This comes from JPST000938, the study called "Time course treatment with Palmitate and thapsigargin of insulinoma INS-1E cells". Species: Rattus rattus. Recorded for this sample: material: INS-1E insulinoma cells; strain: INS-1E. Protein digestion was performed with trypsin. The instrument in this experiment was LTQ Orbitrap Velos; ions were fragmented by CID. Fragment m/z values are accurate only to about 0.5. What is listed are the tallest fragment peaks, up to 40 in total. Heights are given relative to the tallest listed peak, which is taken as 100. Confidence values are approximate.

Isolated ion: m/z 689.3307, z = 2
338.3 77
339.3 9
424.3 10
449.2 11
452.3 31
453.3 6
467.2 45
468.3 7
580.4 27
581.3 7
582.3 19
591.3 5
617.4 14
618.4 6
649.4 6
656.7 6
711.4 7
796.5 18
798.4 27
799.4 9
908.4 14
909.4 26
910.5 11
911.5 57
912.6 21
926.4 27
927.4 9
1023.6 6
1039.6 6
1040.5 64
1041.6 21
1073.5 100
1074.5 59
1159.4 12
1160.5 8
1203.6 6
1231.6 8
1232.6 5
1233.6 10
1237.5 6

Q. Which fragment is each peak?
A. {"338.3": "y2 +YR", "467.2": "y3 +E", "582.3": "y4 +D", "711.4": "y5 +E", "798.4": "y6 +S", "926.4": "y7 +Q", "452.3": "b1 +[iTRAQ8plex]-F", "580.4": "b2 +Q", "796.5": "b4 +SE", "911.5": "b5 +D", "1040.5": "b6 +E", "1203.6": "b7 +Y", "449.2": "y3-H2O", "908.4": "y7-H2O", "909.4": "y7-NH3", "649.4": "b3-H2O", "1023.6": "b6-NH3", "424.3": "a1", "453.3": "b1 isotope", "468.3": "y3 isotope", "581.3": "b2 isotope", "799.4": "y6 isotope", "910.5": "y7-NH3 isotope", "912.6": "b5 isotope", "927.4": "y7 isotope", "1041.6": "b6 isotope"}

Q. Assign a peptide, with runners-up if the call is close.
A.
- [iTRAQ8plex]-FQSEDEYR, confident